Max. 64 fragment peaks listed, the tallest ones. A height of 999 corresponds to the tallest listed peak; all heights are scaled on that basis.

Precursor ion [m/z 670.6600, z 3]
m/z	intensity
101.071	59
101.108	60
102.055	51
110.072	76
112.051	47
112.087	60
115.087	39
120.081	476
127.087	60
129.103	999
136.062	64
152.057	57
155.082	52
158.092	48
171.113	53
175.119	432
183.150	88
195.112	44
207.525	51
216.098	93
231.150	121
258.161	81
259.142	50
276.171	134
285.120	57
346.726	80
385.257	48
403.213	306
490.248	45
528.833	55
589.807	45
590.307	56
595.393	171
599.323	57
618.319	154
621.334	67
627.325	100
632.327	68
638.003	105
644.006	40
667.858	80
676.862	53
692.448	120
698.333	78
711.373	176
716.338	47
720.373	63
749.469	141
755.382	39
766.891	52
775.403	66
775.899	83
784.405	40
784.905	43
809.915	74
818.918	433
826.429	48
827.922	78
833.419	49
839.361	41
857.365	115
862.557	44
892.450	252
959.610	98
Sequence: KFSQSVGPGAVRPES[Phospho]PMR - possible, 60% or KFSQS[Phospho]VGPGAVRPESPMR - unlikely, 35% or KFS[Phospho]QSVGPGAVRPESPMR - unlikely, 5%
The site of the modification is ambiguous.
Taxon: Neurospora crassa
Neutral mass: 2008.958 Da
Fragment matches (top candidate): 175.119 y1 | 403.213 y3 | 276.171 b2 | 158.092 y1-17 | 698.333 y6-98 | 589.807 y11-98^2 | 618.319 y12-98^2 | 667.858 y13-98^2 | 711.373 y14-98^2 | 775.403 y15-98^2 | 818.918 y16-98^2 | 892.450 y17-98^2 | 258.161 b2-18 | 259.142 b2-17 | 599.323 b12-17^2 | 755.382 b15-98^2 | 101.108 a1 | 638.003 p-98^3 | 127.087 internal-GP-28 | 155.082 internal-GP | 171.113 internal-AV | 216.098 internal-SQ | 101.071 Imm-Q | 102.055 Imm-E | 112.087 Imm-R-17 | 120.081 Imm-F | 590.307 y11-98^2+i | 775.899 y15-98^2+i

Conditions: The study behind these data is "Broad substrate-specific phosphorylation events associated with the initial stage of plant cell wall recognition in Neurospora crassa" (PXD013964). Sample origin: Neurospora crassa. The sample: strain: FGSC 2489; genotype: wild type; medium: Vogel's salts, pre-grown on 2% sucrose; treatment: D-glucose; dose: 2 mM; time: 2 minute; extract: IMAC phosphopeptide enrichment. The proteins were cleaved with trypsin. The mass spectrometer used for acquisition was Q Exactive.